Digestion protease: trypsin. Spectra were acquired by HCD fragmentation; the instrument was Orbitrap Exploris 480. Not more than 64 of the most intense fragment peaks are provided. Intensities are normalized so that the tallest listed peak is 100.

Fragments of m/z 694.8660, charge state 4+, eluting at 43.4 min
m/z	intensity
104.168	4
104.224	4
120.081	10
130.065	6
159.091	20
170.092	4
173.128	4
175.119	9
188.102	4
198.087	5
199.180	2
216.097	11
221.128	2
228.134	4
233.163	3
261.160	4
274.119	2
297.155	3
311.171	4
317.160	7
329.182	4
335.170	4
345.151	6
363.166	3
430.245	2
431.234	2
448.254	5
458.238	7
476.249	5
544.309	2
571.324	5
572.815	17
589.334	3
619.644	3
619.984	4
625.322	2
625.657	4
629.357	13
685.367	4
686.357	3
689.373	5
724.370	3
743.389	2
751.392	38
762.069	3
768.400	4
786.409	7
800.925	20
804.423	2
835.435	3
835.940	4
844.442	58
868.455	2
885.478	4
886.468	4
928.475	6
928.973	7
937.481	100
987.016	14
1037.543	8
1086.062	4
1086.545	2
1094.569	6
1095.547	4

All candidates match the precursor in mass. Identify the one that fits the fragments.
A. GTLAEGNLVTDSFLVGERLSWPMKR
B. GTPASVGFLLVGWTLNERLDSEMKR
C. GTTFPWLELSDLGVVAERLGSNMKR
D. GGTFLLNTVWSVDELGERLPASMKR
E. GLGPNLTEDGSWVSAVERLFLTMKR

The answer is D. Matches among the b and y ions: 3 for A, 1 for B, 1 for C, 18 for D and 2 for E.

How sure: confident
Peak annotations: 175.119 y1; 689.373 y6; 544.309 y9++; 572.815 y10++; 629.357 y11++; 751.392 y13++; 800.925 y14++; 844.442 y15++; 937.481 y16++; 625.322 y16+++; 987.016 y17++; 1037.543 y18++; 1094.569 y19++; 216.097 b3; 363.166 b4; 476.249 b5; 589.334 b6; 804.423 b8; 835.435 y15-H2O++; 928.475 y16-H2O++; 928.973 y16-NH3++; 198.087 b3-H2O; 458.238 b5-H2O; 571.324 b6-H2O; 685.367 b7-H2O; 786.409 b8-H2O; 885.478 b9-H2O; 886.468 b9-NH3; 188.102 a3; 335.170 a4; 448.254 a5; 228.134 int(LN); 233.163 int(FL-CO); 261.160 int(FL); 274.119 int(WS); 311.171 int(LNT-H2O); 329.182 int(LNT); 120.081 immonium F; 159.091 immonium W; 625.657 y16+++ isotope; 835.940 y15-H2O++ isotope